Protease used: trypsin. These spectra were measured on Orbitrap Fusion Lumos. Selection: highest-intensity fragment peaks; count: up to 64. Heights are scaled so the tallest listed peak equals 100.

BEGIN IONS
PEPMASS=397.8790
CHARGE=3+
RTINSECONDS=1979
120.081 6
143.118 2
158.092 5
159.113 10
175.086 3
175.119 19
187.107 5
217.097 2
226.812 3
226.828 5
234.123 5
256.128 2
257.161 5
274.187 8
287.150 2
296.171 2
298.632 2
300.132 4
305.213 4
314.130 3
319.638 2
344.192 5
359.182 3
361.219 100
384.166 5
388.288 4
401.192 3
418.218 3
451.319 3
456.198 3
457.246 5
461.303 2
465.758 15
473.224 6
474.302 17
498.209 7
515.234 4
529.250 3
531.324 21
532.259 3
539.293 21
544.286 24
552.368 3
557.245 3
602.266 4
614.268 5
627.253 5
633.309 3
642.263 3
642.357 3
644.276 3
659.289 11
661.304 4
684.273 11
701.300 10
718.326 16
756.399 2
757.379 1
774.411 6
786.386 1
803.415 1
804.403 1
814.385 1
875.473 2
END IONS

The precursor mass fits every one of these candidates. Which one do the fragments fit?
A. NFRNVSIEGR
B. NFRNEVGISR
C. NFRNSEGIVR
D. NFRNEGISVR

D, peptide NFRNEGISVR. For the b and y ions, the match counts are 6 for A, 8 for B, 7 for C and 12 for D.

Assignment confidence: very high, 99%
Ion assignments:
* 120.081 = imm. F
* 158.092 = y1-NH3
* 159.113 = internal-SV-CO
* 175.119 = y1
* 187.107 = internal-SV
* 234.123 = a2
* 257.161 = y2-NH3
* 274.187 = y2
* 344.192 = y3-NH3
* 361.219 = y3
* 401.192 = b3-NH3
* 418.218 = b3
* 457.246 = y8-NH3^2
* 465.758 = y8^2
* 474.302 = y4
* 515.234 = b4-NH3
* 531.324 = y5
* 532.259 = b4
* 539.293 = y9^2
* 633.309 = a5
* 642.357 = y6-H2O
* 644.276 = b5-NH3
* 661.304 = b5
* 701.300 = b6-NH3
* 718.326 = b6
* 756.399 = y7-H2O
* 757.379 = y7-NH3
* 774.411 = y7
* 814.385 = b7-NH3